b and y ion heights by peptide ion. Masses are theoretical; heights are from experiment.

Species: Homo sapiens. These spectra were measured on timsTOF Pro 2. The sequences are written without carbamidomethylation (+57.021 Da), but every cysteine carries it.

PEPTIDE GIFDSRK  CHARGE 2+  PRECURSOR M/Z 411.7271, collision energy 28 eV
mz: 303.2139 | y: 27 | ion: y2 / mz: 318.1812 | y: 20 | ion: b3 / mz: 390.2459 | y: 28 | ion: y3 / mz: 505.2729 | y: 63 | ion: y4 / mz: 652.3413 | y: 100 | ion: y5 / mz: 676.3413 | y: 24 | ion: b6
mz: 765.4254 | y: 16 | ion: y6

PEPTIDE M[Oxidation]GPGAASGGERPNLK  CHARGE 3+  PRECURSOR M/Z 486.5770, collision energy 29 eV
mz: 435.7432 | y: 100 | ion: y8^2 / mz: 471.2926 | y: 35 | ion: y4 / mz: 479.2592 | y: 45 | ion: y9^2 / mz: 514.7778 | y: 35 | ion: y10^2 / mz: 550.2964 | y: 65 | ion: y11^2 / mz: 578.8071 | y: 38 | ion: y12^2
mz: 627.3335 | y: 46 | ion: y13^2 / mz: 655.8442 | y: 37 | ion: y14^2 / mz: 756.4363 | y: 18 | ion: y6 / mz: 813.4577 | y: 15 | ion: y7 / mz: 870.4792 | y: 45 | ion: y8 / mz: 957.5112 | y: 39 | ion: y9
mz: 1028.5483 | y: 38 | ion: y10 / mz: 1099.5854 | y: 26 | ion: y11 / mz: 1156.6069 | y: 64 | ion: y12

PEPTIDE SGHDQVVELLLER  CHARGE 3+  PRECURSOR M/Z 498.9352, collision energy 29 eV
mz: 304.1616 | y: 46 | ion: y2 / mz: 397.1466 | y: 29 | ion: b4 / mz: 417.2456 | y: 66 | ion: y3 / mz: 525.2052 | y: 52 | ion: b5 / mz: 530.3297 | y: 76 | ion: y4 / mz: 624.2736 | y: 100 | ion: b6
mz: 643.4138 | y: 51 | ion: y5 / mz: 723.3420 | y: 52 | ion: b7 / mz: 772.4564 | y: 83 | ion: y6 / mz: 852.3846 | y: 50 | ion: b8 / mz: 871.5247 | y: 32 | ion: y7 / mz: 965.4687 | y: 20 | ion: b9
mz: 1078.5527 | y: 24 | ion: b10

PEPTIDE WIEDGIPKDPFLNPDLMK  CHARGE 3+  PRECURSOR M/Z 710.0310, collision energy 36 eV
mz: 278.1533 | y: 26 | ion: y2 / mz: 300.1707 | y: 17 | ion: b2 / mz: 391.2374 | y: 31 | ion: y3 / mz: 429.2133 | y: 44 | ion: b3 / mz: 527.7639 | y: 44 | ion: b9^2 / mz: 537.7863 | y: 29 | ion: y9^2
mz: 576.2902 | y: 100 | ion: b10^2 / mz: 601.2617 | y: 5 | ion: b5 / mz: 603.3171 | y: 28 | ion: y5 / mz: 707.8736 | y: 40 | ion: y12^2 / mz: 714.3457 | y: 19 | ion: b6 / mz: 717.3600 | y: 18 | ion: y6
mz: 764.4156 | y: 51 | ion: y13^2 / mz: 830.4440 | y: 29 | ion: y7 / mz: 850.4398 | y: 38 | ion: y15^2 / mz: 869.4278 | y: 15 | ion: b15^2 / mz: 914.9611 | y: 40 | ion: y16^2 / mz: 971.5032 | y: 24 | ion: y17^2
mz: 1074.5652 | y: 27 | ion: y9 / mz: 1189.5922 | y: 5 | ion: y10 / mz: 1414.7399 | y: 29 | ion: y12

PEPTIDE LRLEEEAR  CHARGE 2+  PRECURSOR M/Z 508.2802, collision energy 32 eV
mz: 270.1924 | y: 100 | ion: b2 / mz: 504.2412 | y: 58 | ion: y4 / mz: 633.2839 | y: 81 | ion: y5 / mz: 641.3617 | y: 78 | ion: b5 / mz: 746.3679 | y: 76 | ion: y6 / mz: 770.4043 | y: 65 | ion: b6
mz: 841.4414 | y: 54 | ion: b7

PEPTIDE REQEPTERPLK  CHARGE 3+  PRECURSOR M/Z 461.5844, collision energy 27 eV
mz: 257.1790 | y: 88 | ion: y4^2 / mz: 272.1297 | y: 98 | ion: b4^2 / mz: 357.2496 | y: 63 | ion: y3 / mz: 371.1799 | y: 57 | ion: b6^2 / mz: 414.2096 | y: 61 | ion: b3 / mz: 420.7505 | y: 93 | ion: y7^2
mz: 513.3508 | y: 31 | ion: y4 / mz: 513.7518 | y: 50 | ion: b8^2 / mz: 543.2521 | y: 71 | ion: b4 / mz: 618.8202 | y: 65 | ion: b10^2 / mz: 640.3049 | y: 37 | ion: b5 / mz: 642.3933 | y: 96 | ion: y5
mz: 743.4410 | y: 60 | ion: y6 / mz: 840.4938 | y: 100 | ion: y7